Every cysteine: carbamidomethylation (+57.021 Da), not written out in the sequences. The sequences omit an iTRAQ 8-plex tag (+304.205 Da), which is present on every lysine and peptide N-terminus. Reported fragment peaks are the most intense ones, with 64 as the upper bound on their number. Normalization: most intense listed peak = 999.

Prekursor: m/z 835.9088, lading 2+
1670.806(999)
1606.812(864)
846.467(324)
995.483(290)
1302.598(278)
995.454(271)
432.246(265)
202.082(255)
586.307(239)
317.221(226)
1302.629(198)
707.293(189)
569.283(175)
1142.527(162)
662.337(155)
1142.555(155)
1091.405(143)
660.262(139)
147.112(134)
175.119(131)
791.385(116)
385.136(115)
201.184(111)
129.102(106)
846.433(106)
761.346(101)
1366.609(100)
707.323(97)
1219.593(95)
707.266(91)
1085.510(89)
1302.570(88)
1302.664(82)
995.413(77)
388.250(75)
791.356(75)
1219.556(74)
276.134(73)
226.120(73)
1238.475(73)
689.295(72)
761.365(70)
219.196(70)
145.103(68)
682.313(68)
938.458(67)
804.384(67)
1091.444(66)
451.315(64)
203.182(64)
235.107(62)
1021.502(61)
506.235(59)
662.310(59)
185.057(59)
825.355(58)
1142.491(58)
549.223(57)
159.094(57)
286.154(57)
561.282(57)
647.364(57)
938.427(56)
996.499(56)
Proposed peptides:
#1 M[Oxidation]EEDFLPWQR | very likely
Precursor mass error: -2.8 ppm; Intensity explained: 26%; Cleavages seen: 4 of 9; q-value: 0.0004; Protein: Aminopeptidase (ENPEP, A0ABI7YXB6); Residues: 680-689; Observed mass: 1669.803 Da; Residues whose order the peaks leave open: E2-D4, F5-L6, P7-Q9
Marked peaks: 159.094 -> imm(W), 175.119 -> y1+, 286.154 -> y2-NH3+, 569.283 -> y4-NH3+, 586.307 -> y4+, 761.365 -> b4-CH4SO+, 825.355 -> b4+, 846.467 -> y6+, 1085.510 -> b6+, 1219.556 -> y9+, 1670.806 -> parent+

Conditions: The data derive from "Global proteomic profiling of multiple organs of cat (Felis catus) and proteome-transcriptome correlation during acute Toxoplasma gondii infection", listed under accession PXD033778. Sample source (organism): Felis catus. Sample details: time: 7 days post-infection. Enzyme used for proteolysis: trypsin. MS instrument: TripleTOF 5600.